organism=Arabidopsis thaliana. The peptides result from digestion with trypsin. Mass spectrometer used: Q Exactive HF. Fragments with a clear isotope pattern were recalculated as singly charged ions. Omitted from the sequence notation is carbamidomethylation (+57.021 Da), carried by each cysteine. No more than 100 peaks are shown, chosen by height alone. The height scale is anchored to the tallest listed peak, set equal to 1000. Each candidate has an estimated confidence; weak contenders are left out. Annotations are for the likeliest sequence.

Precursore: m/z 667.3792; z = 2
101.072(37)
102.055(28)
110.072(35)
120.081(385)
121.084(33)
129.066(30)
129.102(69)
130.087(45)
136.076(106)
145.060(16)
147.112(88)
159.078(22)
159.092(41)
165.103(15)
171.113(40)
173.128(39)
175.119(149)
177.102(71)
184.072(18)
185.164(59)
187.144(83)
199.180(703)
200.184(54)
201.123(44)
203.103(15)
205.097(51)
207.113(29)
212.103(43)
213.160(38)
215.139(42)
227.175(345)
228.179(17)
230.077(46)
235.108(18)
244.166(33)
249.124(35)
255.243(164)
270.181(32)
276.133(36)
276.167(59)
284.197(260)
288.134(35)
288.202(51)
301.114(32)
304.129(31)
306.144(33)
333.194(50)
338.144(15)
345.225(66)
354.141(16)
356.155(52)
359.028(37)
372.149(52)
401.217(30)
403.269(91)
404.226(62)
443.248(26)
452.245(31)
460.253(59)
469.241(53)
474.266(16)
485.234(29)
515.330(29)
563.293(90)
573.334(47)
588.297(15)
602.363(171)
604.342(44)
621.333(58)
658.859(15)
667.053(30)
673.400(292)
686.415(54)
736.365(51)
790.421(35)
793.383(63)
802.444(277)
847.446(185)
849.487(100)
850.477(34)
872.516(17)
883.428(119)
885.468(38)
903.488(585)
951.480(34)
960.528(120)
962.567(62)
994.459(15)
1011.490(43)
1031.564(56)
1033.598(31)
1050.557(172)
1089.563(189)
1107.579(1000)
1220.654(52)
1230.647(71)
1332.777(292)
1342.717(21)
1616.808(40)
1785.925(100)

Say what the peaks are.
m/z 102.055: immonium E
m/z 120.081: immonium F
m/z 121.084: immonium F M+1
m/z 159.078: int. AS
m/z 171.113: int. LG
m/z 175.119: y1
m/z 177.102: int. GF-28
m/z 199.180: a2
m/z 200.184: a2 M+1
m/z 205.097: int. GF
m/z 227.175: b2
m/z 228.179: b2 M+1
m/z 249.124: int. FT
m/z 284.197: b3
m/z 288.134: int. GFT-18
m/z 288.202: y2
m/z 306.144: int. GFT
m/z 452.245: y8(2+)
m/z 515.330: y4
m/z 602.363: y5
m/z 658.859: prec-17(2+)
m/z 673.400: y6
m/z 802.444: y7
m/z 903.488: y8
m/z 1050.557: y9
m/z 1089.563: y10-18
m/z 1107.579: y10
m/z 1220.654: y11

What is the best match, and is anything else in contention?
LLGFTEASNILR (0.99)

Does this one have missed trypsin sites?
No.

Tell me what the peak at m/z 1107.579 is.
m/z: 1107.579 | Ion: y10 | Description: the last 10 residues (GFTEASNILR), charge 1+